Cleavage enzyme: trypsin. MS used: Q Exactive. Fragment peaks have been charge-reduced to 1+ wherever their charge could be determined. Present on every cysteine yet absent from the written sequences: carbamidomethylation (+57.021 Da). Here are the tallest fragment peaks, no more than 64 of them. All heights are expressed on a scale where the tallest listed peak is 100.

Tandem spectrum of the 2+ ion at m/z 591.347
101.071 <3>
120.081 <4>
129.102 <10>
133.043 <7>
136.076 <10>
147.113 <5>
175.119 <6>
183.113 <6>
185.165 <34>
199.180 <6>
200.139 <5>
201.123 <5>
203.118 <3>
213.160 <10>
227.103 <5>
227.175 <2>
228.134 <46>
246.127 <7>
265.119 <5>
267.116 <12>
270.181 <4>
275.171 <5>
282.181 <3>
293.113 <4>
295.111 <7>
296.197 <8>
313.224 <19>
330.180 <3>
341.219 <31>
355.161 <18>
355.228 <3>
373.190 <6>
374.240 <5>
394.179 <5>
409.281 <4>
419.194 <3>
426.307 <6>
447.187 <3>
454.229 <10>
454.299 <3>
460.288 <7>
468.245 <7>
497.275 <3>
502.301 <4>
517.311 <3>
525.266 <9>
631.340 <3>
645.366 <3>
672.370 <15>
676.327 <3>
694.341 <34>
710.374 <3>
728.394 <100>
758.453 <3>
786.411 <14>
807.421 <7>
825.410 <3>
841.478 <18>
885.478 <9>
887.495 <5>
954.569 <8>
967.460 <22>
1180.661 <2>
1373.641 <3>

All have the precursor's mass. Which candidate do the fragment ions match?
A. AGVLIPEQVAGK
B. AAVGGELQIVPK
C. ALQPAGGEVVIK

Final answer: A, AGVLIPEQVAGK. Series b and y, matched ions: 11 for A, 1 for B and 1 for C.

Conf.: 0.99
Peaks accounted for: {"728.394": "y7", "228.134": "b3", "341.219": "b4", "313.224": "a4", "355.161": "internal-PEQ", "841.478": "y8", "454.229": "internal-PEQV", "129.102": "y1-H2O", "525.266": "internal-PEQVA", "954.569": "y9", "468.245": "internal-IPEQ", "426.307": "a5", "275.171": "y3", "147.113": "y1", "374.240": "y4", "200.139": "a3", "270.181": "internal-GVL", "502.301": "y5", "631.340": "y6", "101.071": "a2", "454.299": "b5"}